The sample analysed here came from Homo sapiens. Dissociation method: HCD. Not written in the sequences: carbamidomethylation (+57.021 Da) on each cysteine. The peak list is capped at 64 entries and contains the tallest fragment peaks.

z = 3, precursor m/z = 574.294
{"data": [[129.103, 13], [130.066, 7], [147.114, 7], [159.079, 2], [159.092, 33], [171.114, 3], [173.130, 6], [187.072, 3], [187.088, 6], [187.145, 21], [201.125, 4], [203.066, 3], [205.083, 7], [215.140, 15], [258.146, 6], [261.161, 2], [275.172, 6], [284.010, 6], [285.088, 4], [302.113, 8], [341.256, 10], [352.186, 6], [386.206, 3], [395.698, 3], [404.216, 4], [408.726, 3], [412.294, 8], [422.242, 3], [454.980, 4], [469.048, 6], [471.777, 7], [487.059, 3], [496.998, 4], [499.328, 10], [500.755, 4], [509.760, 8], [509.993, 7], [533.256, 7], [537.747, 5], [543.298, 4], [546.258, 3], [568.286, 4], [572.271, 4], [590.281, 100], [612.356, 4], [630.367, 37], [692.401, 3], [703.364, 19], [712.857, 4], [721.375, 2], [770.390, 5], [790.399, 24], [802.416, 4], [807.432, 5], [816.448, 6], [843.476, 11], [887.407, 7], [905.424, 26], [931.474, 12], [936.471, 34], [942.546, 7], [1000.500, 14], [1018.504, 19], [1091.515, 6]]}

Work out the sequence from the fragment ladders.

The precursor appears at m/z 574.294 with charge 3+; its neutral mass is 1719.860 Da.

y ladder, starting at 19.018 for water plus a proton, read from the C-terminus:
y1 147.114: +128.096 = K
y2 275.172: +128.058 = Q
y3 404.216: +129.044 = E
y4 533.256: +129.040 = E
y5 590.281: +57.025 = G
y6 703.364: +113.083 = L/I
y7 790.399: +87.035 = S
y8 905.424: +115.025 = D
y9 1091.515: +186.091 = W
Intact peptide (MH+) less the final y ion: 629.35 = a stretch that the mass alone does not identify

b ions in order from the N-terminus, measured from a proton (1.007):
b? 341.256: +340.249 = a stretch that the mass alone does not identify
b? 412.294: +71.038 = A
b? 499.328: +87.034 = S
b? 630.367: +131.039 = M
b? 816.448: +186.081 = W
b? 931.474: +115.026 = D
b? 1018.504: +87.030 = S

From these steps alone: [gap 340.249]ASMWDSLGEEQK. Read L as L or I.

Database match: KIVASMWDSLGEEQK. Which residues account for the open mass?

KIV weighs 340.247, for the gap of 340.249.
Calculated mass 1719.850 Da; observed 1719.860 Da.

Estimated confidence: secure, 99%
Fragment assignments:
y1 +K	147.114
y2 +Q	275.172
y3 +E	404.216
y4 +E	533.256
y5 +G	590.281
y6 +L	703.364
y6 2+	352.186
y7 +S	790.399
y7 2+	395.698
y8 +D	905.424
y9 +W	1091.515
y9 2+	546.258
b3 +KIV	341.256
b4 +A	412.294
b5 +S	499.328
b6 +M	630.367
b7 +W	816.448
b7 2+	408.726
b8 +D	931.474
b9 +S	1018.504
b9 2+	509.760
y1-H2O	129.103
y2-NH3	258.146
y3-H2O	386.206
y5-H2O	572.271
y8-H2O	887.407
y9-NH3 2+	537.747
b6-H2O	612.356
b9-H2O	1000.500
b9-H2O 2+	500.755
p-H2O 3+	568.286
int AS	159.079
int VA	171.114
int SL-CO	173.130
int GE	187.072
int SL	201.125
int DS	203.066
int WD	302.113
Imm-W	159.092